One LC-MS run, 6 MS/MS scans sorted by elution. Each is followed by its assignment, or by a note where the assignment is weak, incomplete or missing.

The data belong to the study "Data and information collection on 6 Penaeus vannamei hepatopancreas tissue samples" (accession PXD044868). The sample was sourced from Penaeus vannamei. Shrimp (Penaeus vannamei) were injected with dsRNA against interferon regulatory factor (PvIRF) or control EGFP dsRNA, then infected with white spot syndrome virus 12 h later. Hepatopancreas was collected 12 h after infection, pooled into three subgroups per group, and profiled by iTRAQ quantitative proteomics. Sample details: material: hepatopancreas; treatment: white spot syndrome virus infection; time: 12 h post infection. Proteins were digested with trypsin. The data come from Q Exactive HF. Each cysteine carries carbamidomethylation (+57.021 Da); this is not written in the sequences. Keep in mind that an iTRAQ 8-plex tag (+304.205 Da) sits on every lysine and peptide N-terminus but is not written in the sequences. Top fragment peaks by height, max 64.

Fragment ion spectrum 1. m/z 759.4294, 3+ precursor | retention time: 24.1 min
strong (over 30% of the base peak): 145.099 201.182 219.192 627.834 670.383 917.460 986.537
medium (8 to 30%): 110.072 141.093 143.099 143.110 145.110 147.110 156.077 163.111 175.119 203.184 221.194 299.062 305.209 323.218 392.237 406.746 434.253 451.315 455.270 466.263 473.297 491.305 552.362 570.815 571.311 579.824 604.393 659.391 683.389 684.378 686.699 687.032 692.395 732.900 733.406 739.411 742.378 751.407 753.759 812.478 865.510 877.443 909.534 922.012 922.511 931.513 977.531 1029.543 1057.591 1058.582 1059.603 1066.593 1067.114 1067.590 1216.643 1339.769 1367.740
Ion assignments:
| m/z | ion |
|---|---|
| 110.072 | H immonium |
| 305.209 | intact tag |
| 406.746 | y4²⁺ |
| 434.253 | b1 |
| 451.315 | y1 |
| 455.270 | y5²⁺ |
| 552.362 | y2 |
| 570.815 | b4²⁺ |
| 571.311 | b2 |
| 627.834 | b5²⁺ |
| 684.378 | b6²⁺ |
| 732.900 | b7²⁺ |
| 733.406 | b7²⁺ isotope |
| 753.759 | p-NH3³⁺ |
| 812.478 | y4 |
| 909.534 | y5 |
| 922.012 | y10²⁺ |
| 922.511 | y10²⁺ isotope |
| 1367.740 | b6 |
Sequence: EHKDNLPPYTK plus a sodium ion in place of a proton (+21.982 Da), site not determined
Confidence: fairly confident

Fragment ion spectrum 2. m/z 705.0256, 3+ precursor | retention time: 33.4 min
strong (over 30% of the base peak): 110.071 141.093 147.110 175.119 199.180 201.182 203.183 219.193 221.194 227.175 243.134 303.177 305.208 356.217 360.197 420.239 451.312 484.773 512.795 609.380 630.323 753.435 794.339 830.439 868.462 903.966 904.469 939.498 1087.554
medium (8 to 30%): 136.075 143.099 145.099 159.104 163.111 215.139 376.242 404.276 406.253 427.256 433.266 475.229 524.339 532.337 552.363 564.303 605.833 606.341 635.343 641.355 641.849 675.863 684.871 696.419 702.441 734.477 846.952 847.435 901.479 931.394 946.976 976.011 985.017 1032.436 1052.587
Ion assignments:
| m/z | ion |
|---|---|
| 110.071 | H immonium |
| 175.119 | y1 |
| 360.197 | y3 |
| 433.266 | b1 |
| 475.229 | y4 |
| 484.773 | b6²⁺ |
| 532.337 | b2 |
| 702.441 | b4 |
| 794.339 | y7 |
| 931.394 | y8 |
| 1032.436 | y9 |
Sequence: QVIGHEITHGFDDQGR
Confidence: fairly confident
Monoisotopic mass: 2112.0655 Da

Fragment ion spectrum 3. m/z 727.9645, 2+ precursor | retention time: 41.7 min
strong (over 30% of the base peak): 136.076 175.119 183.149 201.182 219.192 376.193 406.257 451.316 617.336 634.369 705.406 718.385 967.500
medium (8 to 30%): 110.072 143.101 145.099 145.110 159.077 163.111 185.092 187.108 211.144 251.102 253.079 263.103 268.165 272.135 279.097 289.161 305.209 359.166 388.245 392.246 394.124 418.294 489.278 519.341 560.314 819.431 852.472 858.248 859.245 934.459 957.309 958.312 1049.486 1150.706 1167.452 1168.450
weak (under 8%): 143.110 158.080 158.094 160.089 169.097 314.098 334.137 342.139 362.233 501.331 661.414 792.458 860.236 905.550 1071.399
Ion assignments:
| m/z | ion |
|---|---|
| 305.209 | intact tag |
| 392.246 | b1 |
| 451.316 | y1 |
| 661.414 | b4 |
| 792.458 | b5 |
| 905.550 | b6 |
Sequence: SVGIMLVK
Confidence: tentative

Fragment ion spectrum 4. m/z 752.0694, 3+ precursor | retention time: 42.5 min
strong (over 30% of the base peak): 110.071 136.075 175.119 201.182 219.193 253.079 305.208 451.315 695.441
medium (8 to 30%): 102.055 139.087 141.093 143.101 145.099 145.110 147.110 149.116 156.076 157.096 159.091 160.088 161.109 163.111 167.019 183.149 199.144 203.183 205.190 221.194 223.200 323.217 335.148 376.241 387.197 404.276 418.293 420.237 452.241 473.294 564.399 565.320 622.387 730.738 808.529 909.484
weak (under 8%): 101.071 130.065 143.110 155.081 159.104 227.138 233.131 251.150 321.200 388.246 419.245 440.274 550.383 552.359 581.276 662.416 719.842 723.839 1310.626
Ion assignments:
| m/z | ion |
|---|---|
| 110.071 | H immonium |
| 451.315 | y1 |
| 452.241 | b1 |
| 473.294 | y5²⁺ |
| 564.399 | y2 |
| 695.441 | y3 |
| 723.839 | b11²⁺ |
| 730.738 | p-CH4SO³⁺ |
| 808.529 | y4 |
Sequence: M[Oxidation]ILDDGGDATHLMLK
Confidence: leaning

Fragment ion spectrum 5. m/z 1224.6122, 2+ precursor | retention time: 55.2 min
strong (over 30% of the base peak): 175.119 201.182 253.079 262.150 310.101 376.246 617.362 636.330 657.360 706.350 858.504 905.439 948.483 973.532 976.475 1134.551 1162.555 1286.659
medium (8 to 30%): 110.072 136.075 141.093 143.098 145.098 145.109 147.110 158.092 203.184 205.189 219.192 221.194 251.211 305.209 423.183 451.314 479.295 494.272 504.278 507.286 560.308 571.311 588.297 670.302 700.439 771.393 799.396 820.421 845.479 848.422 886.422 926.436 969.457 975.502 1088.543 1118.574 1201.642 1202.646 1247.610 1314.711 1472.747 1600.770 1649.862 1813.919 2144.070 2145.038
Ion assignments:
| m/z | ion |
|---|---|
| 136.075 | Y immonium |
| 158.092 | y1-NH3 |
| 175.119 | y1 |
| 262.150 | y2 |
| 504.278 | y4 |
| 560.308 | a2 |
| 588.297 | b2 |
| 617.362 | y5 |
| 657.360 | a3 |
| 845.479 | y7 |
| 848.422 | b4 |
| 905.439 | b5 |
| 948.483 | a6 |
| 976.475 | b6 |
| 1118.574 | y10 |
| 1162.555 | b7 |
| 1286.659 | y12 |
| 1472.747 | y13 |
| 1600.770 | y15 |
Sequence: N[Ammonia-loss]WPYGAWPASGEIDILESR
Confidence: leaning

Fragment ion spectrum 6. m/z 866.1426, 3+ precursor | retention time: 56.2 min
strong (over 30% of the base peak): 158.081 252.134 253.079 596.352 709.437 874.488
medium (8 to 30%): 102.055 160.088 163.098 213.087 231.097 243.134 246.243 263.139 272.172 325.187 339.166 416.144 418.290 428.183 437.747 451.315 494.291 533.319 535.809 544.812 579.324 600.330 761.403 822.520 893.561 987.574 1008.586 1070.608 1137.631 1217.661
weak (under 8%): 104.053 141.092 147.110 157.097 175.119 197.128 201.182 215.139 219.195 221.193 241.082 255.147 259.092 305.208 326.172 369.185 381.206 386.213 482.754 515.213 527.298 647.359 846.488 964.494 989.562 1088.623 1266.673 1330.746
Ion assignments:
| m/z | ion |
|---|---|
| 102.055 | E immonium |
| 175.119 | y1 |
| 197.128 | internal LT-H2O |
| 213.087 | internal TE-H2O |
| 215.139 | internal LT |
| 231.097 | internal TE |
| 241.082 | internal EE-H2O |
| 243.134 | internal EL |
| 255.147 | y2-NH3 |
| 259.092 | internal EE |
| 272.172 | y2 |
| 325.187 | internal PLN |
| 369.185 | y3-NH3 |
| 386.213 | y3 |
| 418.290 | b1 |
| 533.319 | b2 |
| 579.324 | y5-NH3 |
| 596.352 | y5 |
| 647.359 | b3 |
| 709.437 | y6 |
| 761.403 | b4 |
| 822.520 | y7 |
| 874.488 | b5 |
| 893.561 | y8 |
| 987.574 | b6 |
| 1008.586 | y9 |
| 1070.608 | b7-H2O |
| 1088.623 | b7 |
| 1137.631 | y10 |
| 1217.661 | b8 |
| 1266.673 | y11 |
| 1330.746 | b9 |
Sequence: LDNNLLTELEEN[Deamidated]AIIPLNPR
Confidence: confident
Monoisotopic mass: 2595.4063 Da